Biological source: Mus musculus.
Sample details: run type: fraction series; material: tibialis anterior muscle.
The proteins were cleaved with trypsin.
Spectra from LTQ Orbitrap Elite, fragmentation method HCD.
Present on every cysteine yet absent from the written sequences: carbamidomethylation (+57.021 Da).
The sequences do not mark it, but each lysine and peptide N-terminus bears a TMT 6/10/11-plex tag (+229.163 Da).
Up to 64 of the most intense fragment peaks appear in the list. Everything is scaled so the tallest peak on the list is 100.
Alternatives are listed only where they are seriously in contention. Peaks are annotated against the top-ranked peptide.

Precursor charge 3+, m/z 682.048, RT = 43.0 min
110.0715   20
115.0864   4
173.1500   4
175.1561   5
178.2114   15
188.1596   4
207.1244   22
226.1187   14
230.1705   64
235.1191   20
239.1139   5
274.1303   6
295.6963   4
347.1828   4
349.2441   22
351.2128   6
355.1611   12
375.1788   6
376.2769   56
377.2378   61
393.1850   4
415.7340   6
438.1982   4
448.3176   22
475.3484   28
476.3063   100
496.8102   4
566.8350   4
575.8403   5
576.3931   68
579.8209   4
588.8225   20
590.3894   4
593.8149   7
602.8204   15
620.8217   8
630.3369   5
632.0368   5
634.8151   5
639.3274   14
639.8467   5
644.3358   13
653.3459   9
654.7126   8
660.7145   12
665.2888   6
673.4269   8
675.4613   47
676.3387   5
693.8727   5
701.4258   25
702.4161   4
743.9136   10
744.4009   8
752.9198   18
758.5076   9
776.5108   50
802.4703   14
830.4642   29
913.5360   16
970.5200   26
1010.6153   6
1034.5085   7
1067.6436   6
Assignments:
- 376.2769: y1 +K
- 475.3484: y2 +V
- 576.3931: y3 +T
- 675.4613: y4 +V
- 776.5108: y5 +T
- 1010.6153: y7 +PH
- 1067.6436: y8 +G
- 377.2378: b1 +F
- 476.3063: b2 +V
- 701.4258: b4 +PQ
- 830.4642: b5 +E
- 1034.5085: b7 +M(ox)G
- 634.8151: b9^2+ +PH
- 758.5076: y5-H2O
- 496.8102: y7-H2O^2+
- 970.5200: b7-CH4SO
- 676.3387: b10-H2O^2+
- 349.2441: a1
- 448.3176: a2
- 673.4269: a4
- 802.4703: a5
- 660.7145: precursor-CH4SO^3+
- 207.1244: int(PH-CO)
- 226.1187: int(PQ)
- 235.1191: int(PH)
- 239.1139: int(HT)
- 355.1611: int(PQE)
- 110.0715: immonium H
- 230.1705: tag ion
Leading candidate: FVPQEM(ox)GPHTVTVK (confident)
Elemental formula: C87[13C]8H152N20[15N]2O25S
Theoretical neutral mass: 2043.1229 Da
Matched intensity: 74%
Cleavages seen: 11 of 13
Protein: Filamin-C (Flnc, Q8VHX6)
Residues whose order the peaks leave open: P3-Q4, P8-H9